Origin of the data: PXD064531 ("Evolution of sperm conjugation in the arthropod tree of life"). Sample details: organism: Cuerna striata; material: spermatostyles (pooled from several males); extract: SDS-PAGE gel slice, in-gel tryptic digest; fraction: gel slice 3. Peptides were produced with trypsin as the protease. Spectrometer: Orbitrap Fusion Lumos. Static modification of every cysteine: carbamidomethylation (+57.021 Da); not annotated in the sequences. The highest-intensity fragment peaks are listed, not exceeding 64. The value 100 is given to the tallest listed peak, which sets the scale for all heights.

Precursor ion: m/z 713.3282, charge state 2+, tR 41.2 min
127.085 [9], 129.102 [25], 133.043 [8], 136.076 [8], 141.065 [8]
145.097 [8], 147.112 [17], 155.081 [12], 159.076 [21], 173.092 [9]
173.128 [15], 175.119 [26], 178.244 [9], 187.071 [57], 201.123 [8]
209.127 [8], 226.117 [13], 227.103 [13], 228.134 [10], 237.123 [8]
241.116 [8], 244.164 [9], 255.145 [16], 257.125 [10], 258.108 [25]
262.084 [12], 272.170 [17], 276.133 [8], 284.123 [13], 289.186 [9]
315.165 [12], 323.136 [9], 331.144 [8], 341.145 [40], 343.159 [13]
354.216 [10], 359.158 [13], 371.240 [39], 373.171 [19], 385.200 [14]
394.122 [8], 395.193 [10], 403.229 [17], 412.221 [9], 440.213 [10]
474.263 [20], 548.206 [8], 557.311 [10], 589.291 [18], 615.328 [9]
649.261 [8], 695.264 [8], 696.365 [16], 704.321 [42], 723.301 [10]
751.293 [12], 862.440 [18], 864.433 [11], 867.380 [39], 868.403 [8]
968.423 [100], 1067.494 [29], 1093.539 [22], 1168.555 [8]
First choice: GEATVTYDDANAAK, probability 0.99
Formula: C59H92N16O25 | Monoisotopic mass: 1424.6420 Da | Share of listed intensity explained: 53% | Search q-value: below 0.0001 | Residues the ladder does not order: G1-E2
Matched peaks:
- y9, 968.423
- b2, 187.071
- y7, 704.321
- b4-18, 341.145
- y8, 867.380
- y10, 1067.494
- b3, 258.108
- y1-18, 129.102
- a2, 159.076
- y5, 474.263
- y6, 589.291
- y1, 147.112
- y4, 403.229
- b4, 359.158
- internal-AT-18, 155.081
- internal-ANA, 257.125
- b5-18, 440.213
- internal-AT, 173.092
- y3, 289.186
- internal-AT-28, 145.097
- internal-YDD, 394.122
- y11, 1168.555
- Imm-Y, 136.076
- y2-17, 201.123